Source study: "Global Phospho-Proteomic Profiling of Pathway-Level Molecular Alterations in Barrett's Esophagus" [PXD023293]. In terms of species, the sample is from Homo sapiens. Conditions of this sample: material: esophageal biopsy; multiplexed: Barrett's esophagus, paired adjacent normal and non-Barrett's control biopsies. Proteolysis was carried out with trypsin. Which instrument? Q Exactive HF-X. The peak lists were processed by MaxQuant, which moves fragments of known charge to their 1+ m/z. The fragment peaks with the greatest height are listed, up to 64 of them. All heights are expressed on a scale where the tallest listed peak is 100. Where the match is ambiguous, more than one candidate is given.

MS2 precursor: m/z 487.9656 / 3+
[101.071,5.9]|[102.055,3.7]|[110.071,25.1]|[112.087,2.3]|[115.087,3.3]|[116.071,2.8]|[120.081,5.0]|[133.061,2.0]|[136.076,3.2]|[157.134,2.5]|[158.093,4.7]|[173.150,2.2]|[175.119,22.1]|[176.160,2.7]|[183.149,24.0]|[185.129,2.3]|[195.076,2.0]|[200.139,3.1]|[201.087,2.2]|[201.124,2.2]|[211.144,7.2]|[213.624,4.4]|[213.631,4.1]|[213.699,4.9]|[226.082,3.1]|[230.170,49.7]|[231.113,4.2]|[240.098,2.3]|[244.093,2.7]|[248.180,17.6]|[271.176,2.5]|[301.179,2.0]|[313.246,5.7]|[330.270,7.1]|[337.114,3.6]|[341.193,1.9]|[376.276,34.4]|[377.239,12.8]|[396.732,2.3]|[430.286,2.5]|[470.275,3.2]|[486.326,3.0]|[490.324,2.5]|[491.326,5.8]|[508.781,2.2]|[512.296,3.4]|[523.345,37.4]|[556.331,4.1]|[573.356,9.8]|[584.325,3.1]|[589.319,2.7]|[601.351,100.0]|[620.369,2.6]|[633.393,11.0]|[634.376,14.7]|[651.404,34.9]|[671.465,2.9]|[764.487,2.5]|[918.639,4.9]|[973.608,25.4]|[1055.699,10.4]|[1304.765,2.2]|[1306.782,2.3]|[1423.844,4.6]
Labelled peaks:
376.276  y_1 +K[TMT6plex]
523.345  y_2 +F
651.404  y_3 +Q
764.487  y_4 +L
601.351  b_3 +K[TMT6plex]EN
301.179  b_3(2+)
470.275  b_6(2+) +PLQ
633.393  y_3-H2O
634.376  y_3-NH3
584.325  b_3-NH3
341.193  b_4-NH3(2+)
330.270  a_1
573.356  a_3
183.149  int(PL-CO)
211.144  int(PL)
226.082  int(EN-H2O)
244.093  int(EN)
101.071  Imm-Q
102.055  Imm-E
120.081  Imm-F
230.170  cleaved tag
Peptide matches:
* K[TMT6plex]ENPLQFK[TMT6plex] - low
* [TMT6plex]-KENPLQFK[TMT6plex] - very low
The peaks do not settle the modification site.